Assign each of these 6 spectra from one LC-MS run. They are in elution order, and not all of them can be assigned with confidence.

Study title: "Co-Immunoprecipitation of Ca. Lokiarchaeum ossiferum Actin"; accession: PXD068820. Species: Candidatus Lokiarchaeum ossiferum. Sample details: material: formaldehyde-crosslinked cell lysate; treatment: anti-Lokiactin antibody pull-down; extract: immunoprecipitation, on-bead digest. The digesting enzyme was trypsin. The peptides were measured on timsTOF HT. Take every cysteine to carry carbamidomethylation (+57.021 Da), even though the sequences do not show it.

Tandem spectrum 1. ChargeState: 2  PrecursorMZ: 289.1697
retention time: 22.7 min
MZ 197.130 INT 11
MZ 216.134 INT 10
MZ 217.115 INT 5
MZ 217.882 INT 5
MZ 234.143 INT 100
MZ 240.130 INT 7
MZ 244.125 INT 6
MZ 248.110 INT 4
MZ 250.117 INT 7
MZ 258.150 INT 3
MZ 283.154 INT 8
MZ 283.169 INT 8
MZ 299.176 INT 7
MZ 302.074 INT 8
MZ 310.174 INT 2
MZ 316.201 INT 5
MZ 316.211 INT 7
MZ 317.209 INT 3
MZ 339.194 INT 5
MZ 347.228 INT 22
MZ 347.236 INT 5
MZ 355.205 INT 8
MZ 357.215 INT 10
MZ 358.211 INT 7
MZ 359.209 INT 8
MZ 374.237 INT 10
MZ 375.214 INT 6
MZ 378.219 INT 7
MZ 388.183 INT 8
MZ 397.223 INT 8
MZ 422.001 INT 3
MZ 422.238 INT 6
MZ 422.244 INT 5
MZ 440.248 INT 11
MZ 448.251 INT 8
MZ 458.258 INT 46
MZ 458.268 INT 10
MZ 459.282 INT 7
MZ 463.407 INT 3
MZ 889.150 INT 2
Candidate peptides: no peptide assigned

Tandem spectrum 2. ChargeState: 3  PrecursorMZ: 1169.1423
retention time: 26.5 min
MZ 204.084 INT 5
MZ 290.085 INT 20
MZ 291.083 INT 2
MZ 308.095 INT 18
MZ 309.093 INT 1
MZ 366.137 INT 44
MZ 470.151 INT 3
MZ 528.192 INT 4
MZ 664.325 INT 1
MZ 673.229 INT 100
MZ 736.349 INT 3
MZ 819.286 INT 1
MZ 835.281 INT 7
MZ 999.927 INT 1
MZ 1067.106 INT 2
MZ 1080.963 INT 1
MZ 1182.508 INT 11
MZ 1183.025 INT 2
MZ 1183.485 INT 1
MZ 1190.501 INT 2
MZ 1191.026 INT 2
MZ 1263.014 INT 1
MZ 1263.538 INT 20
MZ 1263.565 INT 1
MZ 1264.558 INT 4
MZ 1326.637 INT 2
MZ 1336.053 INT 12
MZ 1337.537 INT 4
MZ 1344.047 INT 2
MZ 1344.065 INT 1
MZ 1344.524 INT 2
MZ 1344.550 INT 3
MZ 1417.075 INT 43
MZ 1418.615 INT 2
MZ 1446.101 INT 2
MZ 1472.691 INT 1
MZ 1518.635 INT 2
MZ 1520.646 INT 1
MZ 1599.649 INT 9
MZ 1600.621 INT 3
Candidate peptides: not identified

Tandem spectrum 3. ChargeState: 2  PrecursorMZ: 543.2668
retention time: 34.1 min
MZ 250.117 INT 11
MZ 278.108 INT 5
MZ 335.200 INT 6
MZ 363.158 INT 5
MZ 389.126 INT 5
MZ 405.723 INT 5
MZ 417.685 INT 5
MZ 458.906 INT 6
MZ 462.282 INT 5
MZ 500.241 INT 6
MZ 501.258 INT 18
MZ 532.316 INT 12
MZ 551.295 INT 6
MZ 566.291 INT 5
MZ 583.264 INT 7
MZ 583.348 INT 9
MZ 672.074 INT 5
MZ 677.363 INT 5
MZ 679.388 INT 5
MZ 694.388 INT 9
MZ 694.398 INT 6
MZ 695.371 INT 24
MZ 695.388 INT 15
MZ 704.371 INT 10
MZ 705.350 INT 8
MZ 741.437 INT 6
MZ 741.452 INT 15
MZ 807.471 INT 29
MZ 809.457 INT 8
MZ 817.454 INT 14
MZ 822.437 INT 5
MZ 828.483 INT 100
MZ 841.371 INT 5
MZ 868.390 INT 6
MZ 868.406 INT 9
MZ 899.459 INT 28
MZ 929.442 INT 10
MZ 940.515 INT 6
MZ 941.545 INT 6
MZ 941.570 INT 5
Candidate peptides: {"DAGFYSNIAK": 0.85}
Fragment matches: 532.316 y5+, 677.363 y6-H2O+, 695.371 y6+, 868.390 b8+, 899.459 y8+

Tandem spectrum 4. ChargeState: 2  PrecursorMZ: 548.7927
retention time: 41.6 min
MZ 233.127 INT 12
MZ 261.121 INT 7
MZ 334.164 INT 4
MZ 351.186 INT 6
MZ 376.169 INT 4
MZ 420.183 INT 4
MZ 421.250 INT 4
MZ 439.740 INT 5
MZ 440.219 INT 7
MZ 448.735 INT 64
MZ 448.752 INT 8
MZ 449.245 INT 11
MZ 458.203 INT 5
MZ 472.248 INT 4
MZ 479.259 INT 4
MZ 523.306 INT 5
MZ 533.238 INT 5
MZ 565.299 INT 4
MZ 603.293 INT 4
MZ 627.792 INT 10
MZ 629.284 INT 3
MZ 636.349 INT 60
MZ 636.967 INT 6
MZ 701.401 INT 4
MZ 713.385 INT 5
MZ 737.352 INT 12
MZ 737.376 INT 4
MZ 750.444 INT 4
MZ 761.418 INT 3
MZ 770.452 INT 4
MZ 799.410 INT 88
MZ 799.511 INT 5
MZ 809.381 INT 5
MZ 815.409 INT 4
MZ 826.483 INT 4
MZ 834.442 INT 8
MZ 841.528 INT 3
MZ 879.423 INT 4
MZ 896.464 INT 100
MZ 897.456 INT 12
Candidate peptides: {"SLPYNTVFR": 0.90}
Fragment matches: 440.219 y7-NH3++, 448.735 y7++, 636.349 y5+, 799.410 y6+, 896.464 y7+

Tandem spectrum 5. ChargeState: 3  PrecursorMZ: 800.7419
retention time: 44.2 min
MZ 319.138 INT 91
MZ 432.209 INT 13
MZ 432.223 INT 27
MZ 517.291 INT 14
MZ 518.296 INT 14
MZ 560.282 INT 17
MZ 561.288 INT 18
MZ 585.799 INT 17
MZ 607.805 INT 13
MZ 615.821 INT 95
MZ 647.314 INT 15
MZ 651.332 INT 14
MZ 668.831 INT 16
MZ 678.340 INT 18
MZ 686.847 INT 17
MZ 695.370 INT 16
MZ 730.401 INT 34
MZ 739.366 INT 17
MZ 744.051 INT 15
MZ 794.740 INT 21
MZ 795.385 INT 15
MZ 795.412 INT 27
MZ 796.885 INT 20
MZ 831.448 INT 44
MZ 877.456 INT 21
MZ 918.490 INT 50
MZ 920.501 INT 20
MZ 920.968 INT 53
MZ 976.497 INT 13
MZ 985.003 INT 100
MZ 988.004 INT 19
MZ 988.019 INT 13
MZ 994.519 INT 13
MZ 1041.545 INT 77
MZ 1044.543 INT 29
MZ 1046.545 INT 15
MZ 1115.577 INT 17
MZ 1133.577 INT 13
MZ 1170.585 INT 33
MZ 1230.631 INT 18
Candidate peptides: none found

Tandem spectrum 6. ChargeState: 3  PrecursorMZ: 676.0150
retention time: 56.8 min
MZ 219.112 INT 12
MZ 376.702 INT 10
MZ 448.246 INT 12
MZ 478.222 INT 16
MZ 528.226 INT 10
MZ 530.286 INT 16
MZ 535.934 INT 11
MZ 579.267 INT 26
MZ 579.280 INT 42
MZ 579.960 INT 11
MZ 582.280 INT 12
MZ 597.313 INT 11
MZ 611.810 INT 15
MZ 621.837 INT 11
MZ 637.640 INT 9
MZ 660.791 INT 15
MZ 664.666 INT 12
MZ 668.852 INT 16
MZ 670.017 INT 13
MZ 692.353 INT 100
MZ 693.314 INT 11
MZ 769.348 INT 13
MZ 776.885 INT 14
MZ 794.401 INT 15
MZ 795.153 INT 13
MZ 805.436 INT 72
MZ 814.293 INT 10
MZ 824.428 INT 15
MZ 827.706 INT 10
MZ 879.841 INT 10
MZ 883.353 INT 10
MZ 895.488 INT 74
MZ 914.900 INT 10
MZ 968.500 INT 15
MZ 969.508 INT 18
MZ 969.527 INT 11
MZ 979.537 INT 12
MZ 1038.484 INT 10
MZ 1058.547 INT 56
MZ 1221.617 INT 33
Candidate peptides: {"KPEIVADAAYYILTESSR": 0.90}
Fragment matches: 448.246 b9++, 478.222 y4+, 579.267 y5+, 670.017 parent-H2O+++, 692.353 y6+, 805.436 y7+, 895.488 b9+, 968.500 y8+, 969.508 y8+ M+1, 1058.547 b10+, 1221.617 b11+